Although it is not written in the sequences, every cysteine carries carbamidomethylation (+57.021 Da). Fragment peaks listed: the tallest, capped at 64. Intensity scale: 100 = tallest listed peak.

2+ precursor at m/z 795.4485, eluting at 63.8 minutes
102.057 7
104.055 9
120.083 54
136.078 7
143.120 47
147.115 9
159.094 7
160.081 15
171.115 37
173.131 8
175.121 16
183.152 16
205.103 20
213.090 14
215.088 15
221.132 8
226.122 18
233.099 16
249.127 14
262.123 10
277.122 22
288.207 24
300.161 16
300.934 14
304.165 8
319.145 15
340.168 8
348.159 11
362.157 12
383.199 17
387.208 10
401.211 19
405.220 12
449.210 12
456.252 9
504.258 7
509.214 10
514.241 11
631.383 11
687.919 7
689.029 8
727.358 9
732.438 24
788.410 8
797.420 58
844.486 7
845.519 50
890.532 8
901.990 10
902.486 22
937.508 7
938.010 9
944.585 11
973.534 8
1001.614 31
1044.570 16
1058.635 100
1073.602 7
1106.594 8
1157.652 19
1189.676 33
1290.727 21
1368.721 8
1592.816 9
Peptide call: GIETMGGVLTTLIER, 0.99
Modifications: none
Formula: C68H120N18O23S
Error: +20.7 ppm
Matched intensity: 48%
Cleavages seen: 11 of 14
Protein match: Chaperone protein DnaK (dnaK, A0A1D2KP24)
Measured neutral mass: 1588.882 Da
Annotated peaks: 102.057 = imm(E) | 104.055 = imm(M) | 143.120 = a2 | 171.115 = b2 | 175.121 = y1 | 205.103 = internal-TM-CO | 215.088 = internal-TM-H2O | 233.099 = internal-TM | 300.161 = b3 | 304.165 = y2 | 383.199 = b4-H2O | 401.211 = b4 | 514.241 = b5-H2O | 631.383 = y5 | 727.358 = b8-H2O | 732.438 = y6 | 845.519 = y7 | 944.585 = y8 | 1001.614 = y9 | 1058.635 = y10 | 1189.676 = y11 | 1290.727 = y12

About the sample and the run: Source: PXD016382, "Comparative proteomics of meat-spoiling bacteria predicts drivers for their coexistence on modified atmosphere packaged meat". Sample conditions: material: bacterial cells; medium: meat simulation medium; time: exponential growth phase. Digestion protease: trypsin. The instrument in this experiment was Q Exactive HF-X; ions were fragmented by HCD.